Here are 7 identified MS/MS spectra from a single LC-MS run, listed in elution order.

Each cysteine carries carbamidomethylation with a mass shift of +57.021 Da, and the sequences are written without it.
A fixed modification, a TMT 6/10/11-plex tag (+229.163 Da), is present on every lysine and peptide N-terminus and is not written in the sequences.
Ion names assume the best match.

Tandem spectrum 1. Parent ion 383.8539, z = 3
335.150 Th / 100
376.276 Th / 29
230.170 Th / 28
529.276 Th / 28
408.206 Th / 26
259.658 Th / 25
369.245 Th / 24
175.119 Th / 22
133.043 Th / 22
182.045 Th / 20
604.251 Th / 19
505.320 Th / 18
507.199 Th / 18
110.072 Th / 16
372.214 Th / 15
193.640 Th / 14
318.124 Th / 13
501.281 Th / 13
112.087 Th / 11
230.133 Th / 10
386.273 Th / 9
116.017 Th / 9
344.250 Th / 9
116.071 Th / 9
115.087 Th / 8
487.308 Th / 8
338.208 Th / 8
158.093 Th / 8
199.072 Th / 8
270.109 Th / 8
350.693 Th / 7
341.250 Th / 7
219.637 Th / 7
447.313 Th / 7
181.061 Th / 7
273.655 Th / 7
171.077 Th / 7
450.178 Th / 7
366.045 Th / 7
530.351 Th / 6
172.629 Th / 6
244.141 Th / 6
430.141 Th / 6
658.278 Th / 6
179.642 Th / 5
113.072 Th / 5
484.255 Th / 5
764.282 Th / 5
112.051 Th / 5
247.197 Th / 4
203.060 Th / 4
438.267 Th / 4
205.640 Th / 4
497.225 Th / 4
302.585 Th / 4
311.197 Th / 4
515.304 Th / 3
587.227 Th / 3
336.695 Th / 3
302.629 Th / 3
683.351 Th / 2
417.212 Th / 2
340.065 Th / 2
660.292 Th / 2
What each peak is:
- y1 +R, 175.119
- y2 +C, 335.150
- y3 +D, 450.178
- y4 +G, 507.199
- y5 +P, 604.251
- y5(2+), 302.629
- y6 +C, 764.282
- b1 +R, 386.273
- b1(2+), 193.640
- b2(2+) +C, 273.655
- b4(2+) +PG, 350.693
- b5(2+) +D, 408.206
- y1-17, 158.093
- y2-17, 318.124
- y5-17, 587.227
- b2-17, 529.276
- b4-17, 683.351
- internal PGD, 270.109
- internal CPGD, 430.141
- imm(R-17), 112.087
- imm(C(cam)), 133.043
- whole tag, 230.170
Candidates, best first:
1. RCPGDCR, confident

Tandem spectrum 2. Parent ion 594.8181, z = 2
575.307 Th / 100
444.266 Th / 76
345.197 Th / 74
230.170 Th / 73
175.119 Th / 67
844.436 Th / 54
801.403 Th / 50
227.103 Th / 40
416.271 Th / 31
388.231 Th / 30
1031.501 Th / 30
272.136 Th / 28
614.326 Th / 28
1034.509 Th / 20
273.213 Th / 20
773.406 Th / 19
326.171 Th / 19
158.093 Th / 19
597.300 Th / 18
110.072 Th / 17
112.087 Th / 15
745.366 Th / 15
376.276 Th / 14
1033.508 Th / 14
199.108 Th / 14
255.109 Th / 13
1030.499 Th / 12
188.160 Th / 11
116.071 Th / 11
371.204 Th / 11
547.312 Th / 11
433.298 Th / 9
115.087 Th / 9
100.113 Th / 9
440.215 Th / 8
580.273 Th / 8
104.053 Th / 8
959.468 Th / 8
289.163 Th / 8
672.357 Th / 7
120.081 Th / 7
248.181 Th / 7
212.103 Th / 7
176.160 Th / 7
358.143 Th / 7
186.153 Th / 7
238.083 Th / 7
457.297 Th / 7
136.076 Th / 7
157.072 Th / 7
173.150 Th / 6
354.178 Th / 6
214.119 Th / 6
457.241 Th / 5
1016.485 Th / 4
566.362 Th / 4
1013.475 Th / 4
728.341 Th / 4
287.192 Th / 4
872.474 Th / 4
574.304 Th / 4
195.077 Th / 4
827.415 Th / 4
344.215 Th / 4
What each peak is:
- y1 +R, 175.119
- y2 +N, 289.163
- y3 +V, 388.231
- y5 +PE, 614.326
- y6 +M, 745.366
- y7 +V, 844.436
- b1 +D, 345.197
- b2 +V, 444.266
- b3 +M, 575.307
- b4 +P, 672.357
- b5 +E, 801.403
- y1-17, 158.093
- y2-17, 272.136
- y3-17, 371.204
- y5-17, 597.300
- y6-17, 728.341
- y7-17, 827.415
- a2, 416.271
- a3, 547.312
- a5, 773.406
- internal PE-28, 199.108
- internal VN, 214.119
- internal PE, 227.103
- internal PEV, 326.171
- internal MPE, 358.143
- internal PEVN, 440.215
- imm(M), 104.053
- imm(R-17), 112.087
- whole tag, 230.170
Candidates, best first:
1. DVMPEVNR, confident

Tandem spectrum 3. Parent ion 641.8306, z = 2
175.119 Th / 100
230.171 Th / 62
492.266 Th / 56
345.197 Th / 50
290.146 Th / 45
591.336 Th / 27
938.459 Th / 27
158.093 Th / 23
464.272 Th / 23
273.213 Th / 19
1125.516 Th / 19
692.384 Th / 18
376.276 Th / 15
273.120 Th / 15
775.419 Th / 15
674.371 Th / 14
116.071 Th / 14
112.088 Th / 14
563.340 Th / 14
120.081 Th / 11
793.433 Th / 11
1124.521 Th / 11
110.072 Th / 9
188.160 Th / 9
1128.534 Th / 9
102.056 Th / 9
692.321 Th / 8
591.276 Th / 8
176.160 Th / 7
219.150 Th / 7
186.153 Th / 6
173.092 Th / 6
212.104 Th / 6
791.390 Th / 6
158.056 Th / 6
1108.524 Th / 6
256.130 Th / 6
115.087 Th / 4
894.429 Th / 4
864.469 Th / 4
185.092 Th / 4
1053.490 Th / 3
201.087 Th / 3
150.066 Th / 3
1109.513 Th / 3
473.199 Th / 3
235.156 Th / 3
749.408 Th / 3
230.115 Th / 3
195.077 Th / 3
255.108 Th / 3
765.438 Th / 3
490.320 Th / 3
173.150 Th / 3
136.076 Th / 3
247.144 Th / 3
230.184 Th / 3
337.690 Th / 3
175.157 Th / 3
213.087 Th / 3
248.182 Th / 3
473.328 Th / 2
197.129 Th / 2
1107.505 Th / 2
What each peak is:
- y1 +R, 175.119
- y2 +D, 290.146
- y5 +TAE, 591.276
- y6 +T, 692.321
- y7 +V, 791.390
- y8 +F, 938.459
- b1 +D, 345.197
- b2 +F, 492.266
- b3 +V, 591.336
- b4 +T, 692.384
- b5 +T, 793.433
- b6 +A, 864.469
- y1-17, 158.093
- y2-17, 273.120
- y4-17, 473.199
- b4-18, 674.371
- b5-18, 775.419
- a2, 464.272
- a3, 563.340
- a5, 765.438
- internal TA, 173.092
- internal AE, 201.087
- internal FV-28, 219.150
- internal FV, 247.144
- imm(E), 102.056
- imm(R-17), 112.088
- imm(F), 120.081
- whole tag, 230.171
Candidates, best first:
1. DFVTTAEDR, confident

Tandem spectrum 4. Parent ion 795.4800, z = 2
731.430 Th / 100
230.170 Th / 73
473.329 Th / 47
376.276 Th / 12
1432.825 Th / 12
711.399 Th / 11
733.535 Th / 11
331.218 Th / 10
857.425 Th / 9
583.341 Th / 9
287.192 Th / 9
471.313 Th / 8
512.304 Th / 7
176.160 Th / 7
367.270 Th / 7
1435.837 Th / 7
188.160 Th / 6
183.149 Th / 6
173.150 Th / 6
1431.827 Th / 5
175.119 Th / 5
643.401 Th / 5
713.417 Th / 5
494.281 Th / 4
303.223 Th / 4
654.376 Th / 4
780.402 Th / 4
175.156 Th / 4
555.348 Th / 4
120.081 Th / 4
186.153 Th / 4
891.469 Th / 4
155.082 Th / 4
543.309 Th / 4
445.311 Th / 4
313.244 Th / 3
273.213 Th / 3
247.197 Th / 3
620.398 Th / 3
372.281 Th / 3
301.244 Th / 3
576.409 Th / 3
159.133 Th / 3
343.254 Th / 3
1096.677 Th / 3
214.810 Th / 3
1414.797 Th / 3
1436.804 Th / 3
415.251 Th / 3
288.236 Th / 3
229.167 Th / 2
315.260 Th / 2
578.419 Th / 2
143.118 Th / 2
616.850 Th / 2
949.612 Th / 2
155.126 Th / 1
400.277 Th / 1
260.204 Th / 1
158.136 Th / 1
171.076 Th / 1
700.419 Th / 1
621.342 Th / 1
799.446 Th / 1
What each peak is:
- y1 +K, 376.276
- y2 +K, 733.535
- y4 +TD, 949.612
- y5 +F, 1096.677
- b1 +T, 331.218
- b2 +Y, 494.281
- b5 +FTD, 857.425
- a1, 303.223
- imm(F), 120.081
- whole tag, 230.170
Candidates, best first:
1. TYFTDKK, probable

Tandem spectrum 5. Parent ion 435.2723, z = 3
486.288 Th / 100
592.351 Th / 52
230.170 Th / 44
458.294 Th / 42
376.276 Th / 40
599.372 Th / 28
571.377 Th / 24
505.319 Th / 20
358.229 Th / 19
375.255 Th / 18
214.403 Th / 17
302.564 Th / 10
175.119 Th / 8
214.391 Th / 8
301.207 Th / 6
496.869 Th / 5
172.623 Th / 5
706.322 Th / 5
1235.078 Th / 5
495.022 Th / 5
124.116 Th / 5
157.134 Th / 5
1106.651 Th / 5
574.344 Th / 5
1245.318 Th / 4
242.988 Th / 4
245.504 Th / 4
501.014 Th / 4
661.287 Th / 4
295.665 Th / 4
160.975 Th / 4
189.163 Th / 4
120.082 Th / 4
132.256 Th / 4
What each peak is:
- y1 +K, 376.276
- y2 +E, 505.319
- y3 +S, 592.351
- b1 +A, 301.207
- b2 +G, 358.229
- b3 +Q, 486.288
- b4 +L, 599.372
- y3-18, 574.344
- a3, 458.294
- a4, 571.377
- whole tag, 230.170
Candidates, best first:
1. AGQLISEK, confident

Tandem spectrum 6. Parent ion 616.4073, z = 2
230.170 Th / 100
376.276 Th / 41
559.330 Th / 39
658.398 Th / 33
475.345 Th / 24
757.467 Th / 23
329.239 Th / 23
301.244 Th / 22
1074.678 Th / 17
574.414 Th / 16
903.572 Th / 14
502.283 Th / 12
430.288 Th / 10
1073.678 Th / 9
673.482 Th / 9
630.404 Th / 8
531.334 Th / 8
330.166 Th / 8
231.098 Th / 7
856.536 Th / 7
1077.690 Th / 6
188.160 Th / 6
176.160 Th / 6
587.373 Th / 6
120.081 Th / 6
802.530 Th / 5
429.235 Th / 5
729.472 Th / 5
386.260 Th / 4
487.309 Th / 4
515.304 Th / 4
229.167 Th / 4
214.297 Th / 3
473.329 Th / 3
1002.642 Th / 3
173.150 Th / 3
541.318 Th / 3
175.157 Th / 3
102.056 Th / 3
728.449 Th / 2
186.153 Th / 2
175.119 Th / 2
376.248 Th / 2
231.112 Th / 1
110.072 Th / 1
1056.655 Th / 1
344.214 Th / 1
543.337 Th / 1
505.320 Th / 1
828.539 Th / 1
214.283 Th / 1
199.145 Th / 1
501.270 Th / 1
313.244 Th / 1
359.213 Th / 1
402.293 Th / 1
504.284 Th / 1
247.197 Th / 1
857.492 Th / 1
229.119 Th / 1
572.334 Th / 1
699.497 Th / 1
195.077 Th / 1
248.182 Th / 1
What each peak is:
- y1 +K, 376.276
- y2 +V, 475.345
- y3 +V, 574.414
- y4 +V, 673.482
- y5 +E, 802.530
- y6 +T, 903.572
- b1 +V, 329.239
- b2 +T, 430.288
- b3 +E, 559.330
- b4 +V, 658.398
- b5 +V, 757.467
- b6 +V, 856.536
- b3-18, 541.318
- a1, 301.244
- a2, 402.293
- a3, 531.334
- a4, 630.404
- a5, 729.472
- a6, 828.539
- internal VV, 199.145
- internal EV, 229.119
- internal TE, 231.098
- internal TEV, 330.166
- internal TEVV, 429.235
- imm(E), 102.056
- whole tag, 230.170
Candidates, best first:
1. VTEVVVK, confident

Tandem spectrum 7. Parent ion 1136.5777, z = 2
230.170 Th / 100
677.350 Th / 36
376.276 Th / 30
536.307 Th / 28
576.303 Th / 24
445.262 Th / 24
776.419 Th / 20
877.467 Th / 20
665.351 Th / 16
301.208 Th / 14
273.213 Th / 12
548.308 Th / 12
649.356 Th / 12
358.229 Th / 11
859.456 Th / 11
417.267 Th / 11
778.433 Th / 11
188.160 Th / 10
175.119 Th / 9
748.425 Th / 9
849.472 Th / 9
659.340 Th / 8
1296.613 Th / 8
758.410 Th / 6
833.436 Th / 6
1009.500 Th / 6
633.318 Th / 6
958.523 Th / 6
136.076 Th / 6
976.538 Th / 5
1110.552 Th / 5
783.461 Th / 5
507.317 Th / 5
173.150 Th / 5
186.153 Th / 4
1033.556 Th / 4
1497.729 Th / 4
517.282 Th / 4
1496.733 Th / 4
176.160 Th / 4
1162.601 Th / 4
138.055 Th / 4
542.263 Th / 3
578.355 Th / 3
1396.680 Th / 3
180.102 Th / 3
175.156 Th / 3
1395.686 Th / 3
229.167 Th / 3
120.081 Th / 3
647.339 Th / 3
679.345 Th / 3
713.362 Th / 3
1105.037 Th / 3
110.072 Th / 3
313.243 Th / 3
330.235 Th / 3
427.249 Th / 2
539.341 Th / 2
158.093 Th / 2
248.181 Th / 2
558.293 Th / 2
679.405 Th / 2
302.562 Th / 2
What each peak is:
- y1 +K, 376.276
- y2 +C, 536.307
- y3 +E, 665.351
- y4 +L, 778.433
- y5 +A, 849.472
- y6 +C, 1009.500
- y7 +T, 1110.552
- y9 +GE, 1296.613
- y10 +V, 1395.686
- y11 +T, 1496.733
- b1 +A, 301.208
- b2 +G, 358.229
- b3 +S, 445.262
- b4 +M, 576.303
- b5 +T, 677.350
- b6 +V, 776.419
- b7 +T, 877.467
- b8 +V, 976.538
- b9 +G, 1033.556
- b10 +E, 1162.601
- y3-18, 647.339
- b3-18, 427.249
- b4-18, 558.293
- b5-18, 659.340
- b6-18, 758.410
- b7-18, 859.456
- b8-18, 958.523
- a1, 273.213
- a2, 330.235
- a3, 417.267
- a4, 548.308
- a5, 649.356
- a6, 748.425
- whole tag, 230.170
- y10 iso1, 1396.680
- y11 iso1, 1497.729
Candidates, best first:
1. AGSMTVTVGETCALECK, confident

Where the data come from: Sample: Mus musculus. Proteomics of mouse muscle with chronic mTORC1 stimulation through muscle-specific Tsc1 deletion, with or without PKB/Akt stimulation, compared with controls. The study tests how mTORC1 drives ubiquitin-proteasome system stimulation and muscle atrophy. The sample: material: skeletal muscle. Cleaved with trypsin. Note that the instrument was Q Exactive HF.